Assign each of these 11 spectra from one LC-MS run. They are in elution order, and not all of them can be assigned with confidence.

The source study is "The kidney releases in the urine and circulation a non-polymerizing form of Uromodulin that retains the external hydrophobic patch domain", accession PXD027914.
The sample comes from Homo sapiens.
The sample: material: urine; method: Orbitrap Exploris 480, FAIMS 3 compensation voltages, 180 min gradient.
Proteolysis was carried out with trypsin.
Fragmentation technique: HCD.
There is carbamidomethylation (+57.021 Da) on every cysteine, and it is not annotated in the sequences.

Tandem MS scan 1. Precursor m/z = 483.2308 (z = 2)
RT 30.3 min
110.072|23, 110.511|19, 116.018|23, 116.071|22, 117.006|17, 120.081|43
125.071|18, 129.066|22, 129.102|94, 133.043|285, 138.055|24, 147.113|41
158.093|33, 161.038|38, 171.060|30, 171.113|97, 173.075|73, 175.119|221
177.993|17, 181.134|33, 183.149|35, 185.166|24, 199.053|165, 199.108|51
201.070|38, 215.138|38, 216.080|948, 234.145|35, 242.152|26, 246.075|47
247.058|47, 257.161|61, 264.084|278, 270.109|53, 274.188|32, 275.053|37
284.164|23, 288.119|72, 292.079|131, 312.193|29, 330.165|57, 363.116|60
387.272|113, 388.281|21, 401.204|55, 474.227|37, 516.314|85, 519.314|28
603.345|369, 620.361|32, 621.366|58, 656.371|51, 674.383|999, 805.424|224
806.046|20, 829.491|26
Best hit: CMASELVR
Posterior probability: 0.99
Modified residues: only the fixed ones | Precursor error: +0.0 ppm | Backbone bonds with an ion: 7 of 7 | Source protein: Klotho (KL, Q9UEF7) | Neutral mass: 964.447 Da
Identified fragments: 175.119 y(1), 274.188 y(2), 387.272 y(3), 516.314 y(4), 603.345 y(5), 674.383 y(6), 805.424 y(7), 292.079 b(2), 363.116 b(3), 158.093 y(1)-NH3, 257.161 y(2)-NH3, 656.371 y(6)-H2O, 133.043 a(1), 264.084 a(2), 474.227 p-H2O++, 270.109 ASE-H2O internal, 288.119 ASE internal, 330.165 SEL internal, 401.204 ASEL internal

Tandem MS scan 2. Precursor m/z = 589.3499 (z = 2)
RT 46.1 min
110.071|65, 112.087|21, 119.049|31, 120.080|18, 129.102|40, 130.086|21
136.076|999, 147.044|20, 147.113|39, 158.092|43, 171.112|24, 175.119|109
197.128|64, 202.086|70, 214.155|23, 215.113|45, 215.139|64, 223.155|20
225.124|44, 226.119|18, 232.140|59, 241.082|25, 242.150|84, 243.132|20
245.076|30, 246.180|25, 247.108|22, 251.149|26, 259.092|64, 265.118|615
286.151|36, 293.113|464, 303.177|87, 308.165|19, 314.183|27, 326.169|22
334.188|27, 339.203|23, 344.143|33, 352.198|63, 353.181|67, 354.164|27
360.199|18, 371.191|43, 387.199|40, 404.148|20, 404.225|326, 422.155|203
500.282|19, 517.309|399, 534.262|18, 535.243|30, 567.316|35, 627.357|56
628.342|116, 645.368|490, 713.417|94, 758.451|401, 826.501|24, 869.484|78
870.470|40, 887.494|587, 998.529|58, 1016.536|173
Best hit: ITHLPGALLDK
Posterior probability: 0.90
Modified residues: none | Precursor error: -1.2 ppm | Backbone bonds with an ion: 4 of 10 | Source protein: Platelet glycoprotein V (GP5, P40197) | Neutral mass: 1176.685 Da
Identified fragments: 147.113 y(1), 713.417 y(7), 826.501 y(8), 215.139 b(2), 352.198 b(3), 129.102 y(1)-H2O, 130.086 y(1)-NH3, 197.128 b(2)-H2O, 334.188 b(3)-H2O, 110.071 Imm-H
Probable second peptide in the scan: YEELQITAGR, 2+, precursor 590.30. Ions: 175.119 y(1), 232.140 y(2), 293.113 b(2), 303.177 y(3), 404.225 y(4), 422.155 b(3), 517.309 y(5), 535.243 b(4), 645.368 y(6), 758.451 y(7), 887.494 y(8), 1016.536 y(9)

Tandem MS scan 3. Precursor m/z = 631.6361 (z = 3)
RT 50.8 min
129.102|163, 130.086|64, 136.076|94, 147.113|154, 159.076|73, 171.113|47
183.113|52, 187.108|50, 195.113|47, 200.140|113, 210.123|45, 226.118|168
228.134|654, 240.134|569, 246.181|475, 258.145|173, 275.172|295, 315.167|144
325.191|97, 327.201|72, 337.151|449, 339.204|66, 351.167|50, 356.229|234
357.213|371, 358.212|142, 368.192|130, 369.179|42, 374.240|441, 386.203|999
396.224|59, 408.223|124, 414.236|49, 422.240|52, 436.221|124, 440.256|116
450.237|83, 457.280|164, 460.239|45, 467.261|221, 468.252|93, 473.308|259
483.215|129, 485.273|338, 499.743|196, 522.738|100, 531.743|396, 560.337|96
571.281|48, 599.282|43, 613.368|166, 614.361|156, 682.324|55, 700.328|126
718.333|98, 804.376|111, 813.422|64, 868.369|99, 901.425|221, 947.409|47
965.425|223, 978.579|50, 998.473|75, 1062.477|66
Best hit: EPQVYTLPPSQEEM(ox)TK
Posterior probability: 0.90
Modified residues: oxidation on M14 | Precursor error: -0.5 ppm | Backbone bonds with an ion: 4 of 15 | Source protein: Immunoglobulin heavy constant gamma 4 (IGHG4, P01861) | Neutral mass: 1891.886 Da
Identified fragments: 147.113 y(1), 868.369 y(7), 965.425 y(8), 483.215 y(8)++, 1062.477 y(9), 531.743 y(9)++, 129.102 y(1)-H2O, 130.086 y(1)-NH3, 460.239 y(4)-CH4SO, 804.376 y(7)-CH4SO, 901.425 y(8)-CH4SO, 947.409 y(8)-H2O, 998.473 y(9)-CH4SO, 499.743 y(9)-CH4SO++, 522.738 y(9)-H2O++, 337.151 b(3)-H2O, 436.221 b(4)-H2O, 599.282 b(5)-H2O, 700.328 b(6)-H2O, 813.422 b(7)-H2O, 136.076 Imm-Y

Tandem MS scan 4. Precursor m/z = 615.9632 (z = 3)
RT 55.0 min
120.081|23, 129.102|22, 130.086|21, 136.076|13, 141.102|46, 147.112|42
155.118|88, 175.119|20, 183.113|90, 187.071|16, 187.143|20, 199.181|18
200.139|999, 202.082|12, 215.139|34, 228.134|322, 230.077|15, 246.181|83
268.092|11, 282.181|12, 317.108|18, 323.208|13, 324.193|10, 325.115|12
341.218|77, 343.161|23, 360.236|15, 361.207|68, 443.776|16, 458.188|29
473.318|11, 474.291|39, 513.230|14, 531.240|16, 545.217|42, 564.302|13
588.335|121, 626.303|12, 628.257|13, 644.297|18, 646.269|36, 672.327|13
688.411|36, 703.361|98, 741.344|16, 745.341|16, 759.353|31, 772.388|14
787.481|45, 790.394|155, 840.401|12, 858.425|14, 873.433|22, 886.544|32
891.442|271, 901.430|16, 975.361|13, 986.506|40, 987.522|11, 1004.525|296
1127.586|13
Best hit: (pyro)-QSSGENCDVVVNTLGKR
Posterior probability: 0.90
Modified residues: cyclisation to pyroglutamate on the N-terminus | Precursor error: -0.5 ppm | Backbone bonds with an ion: 6 of 16 | Source protein: Polymeric immunoglobulin receptor (PIGR, P01833) | Neutral mass: 1844.868 Da
Identified fragments: 175.119 y(1), 360.236 y(3), 473.318 y(4), 688.411 y(6), 787.481 y(7), 886.544 y(8), 443.776 y(8)++, 772.388 y(14)-NH3++, 268.092 b(3)-H2O, 325.115 b(4)-H2O

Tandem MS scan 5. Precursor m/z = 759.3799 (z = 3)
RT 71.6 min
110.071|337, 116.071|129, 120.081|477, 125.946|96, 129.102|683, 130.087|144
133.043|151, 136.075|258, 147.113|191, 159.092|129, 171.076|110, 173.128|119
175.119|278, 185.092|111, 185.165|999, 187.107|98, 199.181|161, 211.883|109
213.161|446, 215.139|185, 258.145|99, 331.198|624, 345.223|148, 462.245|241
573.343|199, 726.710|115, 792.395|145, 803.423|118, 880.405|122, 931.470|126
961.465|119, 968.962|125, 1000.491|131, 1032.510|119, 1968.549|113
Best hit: VLEDNSALDKM(ox)LQNVQMPSK
Posterior probability: 0.90
Modified residues: oxidation on M11 | Precursor error: -0.4 ppm | Backbone bonds with an ion: 6 of 19 | Source protein: Dipeptidyl peptidase 4 (DPP4, P27487) | Neutral mass: 2275.118 Da
Identified fragments: 147.113 y(1), 331.198 y(3), 462.245 y(4), 803.423 y(7), 931.470 y(8), 1032.510 y(18)++, 213.161 b(2), 129.102 y(1)-H2O, 130.087 y(1)-NH3, 1000.491 y(18)-CH4SO++, 185.165 a(2)

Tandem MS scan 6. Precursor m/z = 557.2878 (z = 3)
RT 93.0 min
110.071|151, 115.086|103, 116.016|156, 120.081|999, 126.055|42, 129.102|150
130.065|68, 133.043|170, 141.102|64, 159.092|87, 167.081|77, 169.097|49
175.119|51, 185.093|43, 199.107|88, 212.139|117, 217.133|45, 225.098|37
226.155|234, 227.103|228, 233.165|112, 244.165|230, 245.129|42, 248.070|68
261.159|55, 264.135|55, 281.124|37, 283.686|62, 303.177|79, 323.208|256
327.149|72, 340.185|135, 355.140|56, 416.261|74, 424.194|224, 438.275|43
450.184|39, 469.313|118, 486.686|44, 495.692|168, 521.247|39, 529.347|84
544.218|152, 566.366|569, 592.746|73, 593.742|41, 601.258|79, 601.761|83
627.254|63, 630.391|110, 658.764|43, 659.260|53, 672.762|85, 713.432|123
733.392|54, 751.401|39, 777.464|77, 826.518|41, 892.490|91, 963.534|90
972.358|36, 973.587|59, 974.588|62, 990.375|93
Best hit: HSAQPWADFTLLGAR
Posterior probability: 0.99
Modified residues: none | Precursor error: +2.6 ppm | Backbone bonds with an ion: 11 of 14 | Source protein: Osteoclast-associated immunoglobulin-like receptor (OSCAR, Q8IYS5) | Neutral mass: 1668.842 Da
Identified fragments: 175.119 y(1), 303.177 y(3), 416.261 y(4), 529.347 y(5), 630.391 y(6), 777.464 y(7), 892.490 y(8), 963.534 y(9), 225.098 b(2), 424.194 b(4), 521.247 b(5), 110.071 Imm-H, 120.081 Imm-F, 159.092 Imm-W
Probable second peptide in the scan: SCDKTHTCPPCPAPELLGGPSVFLFPPKPK, 6+, precursor 556.61. Ions: 244.165 y(2), 248.070 b(2), 469.313 y(4), 566.366 y(5), 713.432 y(6), 826.518 y(7), 973.587 y(8), 990.375 b(8)

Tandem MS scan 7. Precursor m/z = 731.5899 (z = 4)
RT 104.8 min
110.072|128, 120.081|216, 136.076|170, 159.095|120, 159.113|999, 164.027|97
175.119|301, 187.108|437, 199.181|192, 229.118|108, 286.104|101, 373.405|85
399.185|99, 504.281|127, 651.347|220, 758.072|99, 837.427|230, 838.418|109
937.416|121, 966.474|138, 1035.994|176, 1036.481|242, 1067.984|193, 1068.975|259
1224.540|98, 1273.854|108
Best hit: SVILDCTPTGTHDHYM(ox)LEWFLTDR
Posterior probability: 0.90
Modified residues: oxidation on M16 | Precursor error: -0.4 ppm | Backbone bonds with an ion: 7 of 23 | Source protein: Basal cell adhesion molecule (BCAM, P50895) | Neutral mass: 2922.330 Da
Identified fragments: 175.119 y(1), 504.281 y(4), 651.347 y(5), 837.427 y(6), 966.474 y(7), 1067.984 y(17)++, 187.108 b(2), 1035.994 y(17)-CH4SO++, 159.113 a(2), 229.118 LD internal, 110.072 Imm-H, 120.081 Imm-F, 136.076 Imm-Y

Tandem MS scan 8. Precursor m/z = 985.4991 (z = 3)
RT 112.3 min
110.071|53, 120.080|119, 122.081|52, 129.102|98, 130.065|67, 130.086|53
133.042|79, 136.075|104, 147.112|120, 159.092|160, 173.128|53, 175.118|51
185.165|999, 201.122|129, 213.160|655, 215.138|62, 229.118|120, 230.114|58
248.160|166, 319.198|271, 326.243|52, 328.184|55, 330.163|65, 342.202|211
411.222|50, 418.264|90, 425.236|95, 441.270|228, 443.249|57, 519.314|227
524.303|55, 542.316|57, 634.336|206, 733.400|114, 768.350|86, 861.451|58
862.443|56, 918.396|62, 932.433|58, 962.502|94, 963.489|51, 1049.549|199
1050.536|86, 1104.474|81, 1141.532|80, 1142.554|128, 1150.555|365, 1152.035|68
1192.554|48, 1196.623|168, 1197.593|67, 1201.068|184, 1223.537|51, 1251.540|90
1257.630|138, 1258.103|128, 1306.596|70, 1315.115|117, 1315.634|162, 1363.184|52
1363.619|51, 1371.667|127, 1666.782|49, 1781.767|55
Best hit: VILDLTPNYRGENSWFSTQVDTVATK
Posterior probability: 0.99
Modified residues: none | Precursor error: -2.3 ppm | Backbone bonds with an ion: 17 of 25 | Source protein: Amino acid transporter heavy chain SLC3A2 (SLC3A2, P08195) | Neutral mass: 2953.475 Da
Identified fragments: 147.112 y(1), 248.160 y(2), 319.198 y(3), 418.264 y(4), 519.314 y(5), 634.336 y(6), 733.400 y(7), 861.451 y(8), 962.502 y(9), 1049.549 y(10), 1196.623 y(11), 963.489 y(17)++, 1150.555 y(20)++, 1201.068 y(21)++, 1257.630 y(22)++, 1315.115 y(23)++, 1371.667 y(24)++, 213.160 b(2), 326.243 b(3), 441.270 b(4), 129.102 y(1)-H2O, 130.086 y(1)-NH3, 201.122 y(4)-NH3++, 1141.532 y(20)-H2O++, 1192.554 y(21)-NH3++, 1306.596 y(23)-NH3++, 1363.184 y(24)-NH3++, 185.165 a(2), 215.138 LT internal, 229.118 LD internal, 230.114 TQ internal, 330.163 DLT internal, 342.202 ILD internal, 443.249 LDLT internal, 120.080 Imm-F, 136.075 Imm-Y, 159.092 Imm-W

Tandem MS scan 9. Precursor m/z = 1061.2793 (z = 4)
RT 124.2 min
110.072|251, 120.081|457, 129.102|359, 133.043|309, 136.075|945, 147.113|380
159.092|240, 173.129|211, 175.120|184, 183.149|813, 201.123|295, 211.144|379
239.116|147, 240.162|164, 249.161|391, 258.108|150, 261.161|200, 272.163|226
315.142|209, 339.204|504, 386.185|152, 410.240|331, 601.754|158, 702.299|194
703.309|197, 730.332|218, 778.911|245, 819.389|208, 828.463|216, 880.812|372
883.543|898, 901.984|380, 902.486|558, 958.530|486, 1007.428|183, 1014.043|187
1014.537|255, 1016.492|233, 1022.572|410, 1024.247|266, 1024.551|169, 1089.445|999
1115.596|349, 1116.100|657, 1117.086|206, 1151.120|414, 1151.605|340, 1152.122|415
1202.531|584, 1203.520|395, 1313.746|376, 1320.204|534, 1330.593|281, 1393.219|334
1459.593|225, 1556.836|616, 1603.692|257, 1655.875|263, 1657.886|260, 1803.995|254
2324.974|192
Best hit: YLCGAHSDGQLQEGSPIQAWQLFVNEESTIPRSPTVVK
Posterior probability: 0.90
Modified residues: only the fixed ones | Precursor error: +0.7 ppm | Backbone bonds with an ion: 16 of 37 | Source protein: Polymeric immunoglobulin receptor (PIGR, P01833) | Neutral mass: 4241.088 Da
Identified fragments: 147.113 y(1), 173.129 y(3)++, 883.543 y(8), 1313.746 y(12), 1556.836 y(14), 778.911 y(14)++, 1655.875 y(15), 828.463 y(15)++, 901.984 y(16)++, 958.530 y(17)++, 1022.572 y(18)++, 1115.596 y(19)++, 1151.120 y(20)++, 1320.204 y(23)++, 702.299 b(6), 1089.445 b(10), 1202.531 b(11), 1330.593 b(12), 1603.692 b(15), 129.102 y(1)-H2O, 1014.043 y(18)-NH3++, 249.161 a(2), 183.149 PI-CO internal, 201.123 TV internal, 211.144 PI internal, 258.108 QE internal, 261.161 LF internal, 339.204 PIQ internal, 386.185 QAW internal, 410.240 PIQA internal, 110.072 Imm-H, 120.081 Imm-F, 133.043 Imm-C(cam), 136.075 Imm-Y, 159.092 Imm-W, 902.486 y(16)++ M+1, 1014.537 y(18)-NH3++ M+1, 1116.100 y(19)++ M+1

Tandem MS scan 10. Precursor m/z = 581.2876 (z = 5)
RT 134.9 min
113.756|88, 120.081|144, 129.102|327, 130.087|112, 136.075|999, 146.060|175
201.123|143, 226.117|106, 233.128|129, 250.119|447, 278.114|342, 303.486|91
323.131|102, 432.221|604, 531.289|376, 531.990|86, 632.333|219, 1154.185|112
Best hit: NYSPYYNTIDDLKDQIVDLTVGNNK
Posterior probability: 0.60
Neutral mass: 2901.402 Da
Identified fragments: 432.221 y(4), 531.289 y(5), 632.333 y(6), 278.114 b(2), 129.102 y(1)-H2O, 130.087 y(1)-NH3, 250.119 a(2), 201.123 TV internal, 136.075 Imm-Y

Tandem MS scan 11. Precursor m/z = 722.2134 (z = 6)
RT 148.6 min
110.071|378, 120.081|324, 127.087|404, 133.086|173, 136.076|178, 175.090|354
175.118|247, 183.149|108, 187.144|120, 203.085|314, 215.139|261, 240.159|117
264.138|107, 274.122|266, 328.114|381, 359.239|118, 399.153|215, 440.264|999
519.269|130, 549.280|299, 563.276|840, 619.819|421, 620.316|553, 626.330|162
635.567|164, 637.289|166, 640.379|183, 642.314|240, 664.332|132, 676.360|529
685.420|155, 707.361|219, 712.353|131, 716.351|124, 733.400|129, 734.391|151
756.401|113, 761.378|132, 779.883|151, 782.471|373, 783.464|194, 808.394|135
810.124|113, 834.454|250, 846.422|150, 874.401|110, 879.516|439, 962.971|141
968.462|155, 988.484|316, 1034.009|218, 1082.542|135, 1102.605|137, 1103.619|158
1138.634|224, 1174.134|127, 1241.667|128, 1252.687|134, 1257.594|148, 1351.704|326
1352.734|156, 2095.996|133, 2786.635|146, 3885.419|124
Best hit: AMAVLTDHPYASLTLPDDAAADCLFLRPGLPGVPPFLLHR
Posterior probability: 0.60
Neutral mass: 4327.237 Da
Identified fragments: 175.118 y(1), 685.420 y(5), 782.471 y(6), 879.516 y(7), 440.264 y(7)++, 1102.605 y(19)++, 203.085 b(2), 274.122 b(3), 1257.594 b(12), 175.090 a(2), 328.114 PDD internal, 399.153 PDDA internal, 110.071 Imm-H, 120.081 Imm-F, 136.076 Imm-Y